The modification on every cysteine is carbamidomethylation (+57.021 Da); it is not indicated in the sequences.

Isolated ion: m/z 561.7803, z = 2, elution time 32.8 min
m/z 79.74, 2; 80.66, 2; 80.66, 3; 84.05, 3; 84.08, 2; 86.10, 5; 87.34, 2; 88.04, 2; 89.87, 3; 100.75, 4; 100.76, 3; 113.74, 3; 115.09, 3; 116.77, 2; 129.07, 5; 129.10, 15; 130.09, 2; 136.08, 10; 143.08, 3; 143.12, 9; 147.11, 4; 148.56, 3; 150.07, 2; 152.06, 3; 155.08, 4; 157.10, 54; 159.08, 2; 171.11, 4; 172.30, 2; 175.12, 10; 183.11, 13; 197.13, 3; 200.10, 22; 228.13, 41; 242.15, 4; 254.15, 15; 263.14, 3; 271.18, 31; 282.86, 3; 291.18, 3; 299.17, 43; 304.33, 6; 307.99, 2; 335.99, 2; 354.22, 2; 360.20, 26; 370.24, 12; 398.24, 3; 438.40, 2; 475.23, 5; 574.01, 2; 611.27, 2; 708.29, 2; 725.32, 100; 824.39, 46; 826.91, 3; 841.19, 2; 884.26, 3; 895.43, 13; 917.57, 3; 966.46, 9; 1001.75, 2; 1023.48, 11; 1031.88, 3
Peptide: VGAAVYSDNAR
Match probability: 99%
Other possibilities: -
Modifications: none; Cleavages seen: 8 of 10; Neutral mass: 1121.546 Da; Stretches of unproven order: Y6-S7, N9-A10
Peak labels:
  175.12 y_1
  360.20 y_3
  475.23 y_4
  725.32 y_6
  824.39 y_7
  895.43 y_8
  966.46 y_9
  1023.48 y_10
  157.10 b_2
  228.13 b_3
  299.17 b_4
  398.24 b_5
  708.29 y_6-NH3
  129.10 a_2
  271.18 a_4
  370.24 a_5
  115.09 int. AA-CO
  129.07 int. GA
  143.08 int. AA
  143.12 int. AV-CO
  171.11 int. AV
  200.10 int. GAA
  242.15 int. AAV
  263.14 int. VY
  88.04 Imm-D
  136.08 Imm-Y

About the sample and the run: Enzymatic digestion was performed using trypsin. The mass spectrometer was Q Exactive.